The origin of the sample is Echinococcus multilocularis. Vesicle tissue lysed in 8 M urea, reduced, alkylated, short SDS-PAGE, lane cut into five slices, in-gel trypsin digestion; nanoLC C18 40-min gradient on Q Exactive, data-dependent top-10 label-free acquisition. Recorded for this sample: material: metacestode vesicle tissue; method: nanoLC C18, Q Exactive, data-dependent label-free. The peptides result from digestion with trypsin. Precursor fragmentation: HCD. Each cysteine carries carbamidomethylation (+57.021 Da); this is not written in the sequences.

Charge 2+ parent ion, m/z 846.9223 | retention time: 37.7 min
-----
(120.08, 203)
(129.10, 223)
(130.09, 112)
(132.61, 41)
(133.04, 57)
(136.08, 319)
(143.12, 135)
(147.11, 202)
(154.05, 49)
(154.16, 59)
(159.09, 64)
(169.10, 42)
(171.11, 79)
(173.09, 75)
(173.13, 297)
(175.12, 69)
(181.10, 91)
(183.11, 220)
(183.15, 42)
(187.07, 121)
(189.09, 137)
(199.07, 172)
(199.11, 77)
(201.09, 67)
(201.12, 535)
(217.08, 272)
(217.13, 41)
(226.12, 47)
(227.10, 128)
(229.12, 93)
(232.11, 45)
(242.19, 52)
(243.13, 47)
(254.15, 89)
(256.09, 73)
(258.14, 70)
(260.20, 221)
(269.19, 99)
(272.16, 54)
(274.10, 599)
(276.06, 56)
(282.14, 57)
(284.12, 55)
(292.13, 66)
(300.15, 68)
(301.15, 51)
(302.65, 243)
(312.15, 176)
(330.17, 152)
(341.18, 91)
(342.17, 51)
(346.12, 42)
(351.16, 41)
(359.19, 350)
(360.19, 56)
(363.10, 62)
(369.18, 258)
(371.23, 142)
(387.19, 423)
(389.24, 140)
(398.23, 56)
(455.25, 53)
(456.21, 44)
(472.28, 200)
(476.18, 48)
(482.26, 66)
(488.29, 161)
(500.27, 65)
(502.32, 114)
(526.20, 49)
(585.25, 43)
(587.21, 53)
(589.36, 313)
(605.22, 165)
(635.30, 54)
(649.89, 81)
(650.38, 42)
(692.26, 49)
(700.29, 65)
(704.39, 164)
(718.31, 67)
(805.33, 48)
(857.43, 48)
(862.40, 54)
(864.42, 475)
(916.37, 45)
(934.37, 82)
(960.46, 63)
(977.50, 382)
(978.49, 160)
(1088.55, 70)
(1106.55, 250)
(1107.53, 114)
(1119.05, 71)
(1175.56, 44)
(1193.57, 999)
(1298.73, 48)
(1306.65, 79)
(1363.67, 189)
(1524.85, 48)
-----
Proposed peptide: ISEGISELCDSLELK (confidence 99%)
Elemental formula: C71H121N17O28S
Monoisotopic mass: 1691.8288 Da
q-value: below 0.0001
From protein: Ndr (EmuJ_001065500, A0A068YLB9)
Neutral mass: 1691.830 Da
Order not shown by the fragments: I1-S2
Peaks accounted for: y1-H2O at 129.10; y1-NH3 at 130.09; imm. C(cam) at 133.04; internal-GI-CO at 143.12; y1 at 147.11; internal-GI at 171.11; a2 at 173.13; b2-H2O at 183.11; internal-EG at 187.07; internal-SE-CO at 189.09; internal-SE-H2O at 199.07; b2 at 201.12; internal-SE at 217.08; y2-H2O at 242.19; internal-EL at 243.13; internal-SEG-H2O at 256.09; internal-GIS at 258.14; y2 at 260.20; internal-SEG at 274.10; internal-CD at 276.06; internal-EGI-H2O at 282.14; internal-EGI at 300.15; b3-H2O at 312.15; b3 at 330.17; a4 at 359.19; internal-CDS at 363.10; b4-H2O at 369.18; y3-H2O at 371.23; b4 at 387.19; y3 at 389.24; a5 at 472.28; b5-H2O at 482.26; b5 at 500.27; y4 at 502.32; y5 at 589.36; y6 at 704.39; y7 at 864.42; y8-NH3 at 960.46; y8 at 977.50; y9 at 1106.55; y10-H2O at 1175.56; y10 at 1193.57; y11 at 1306.65; y12 at 1363.67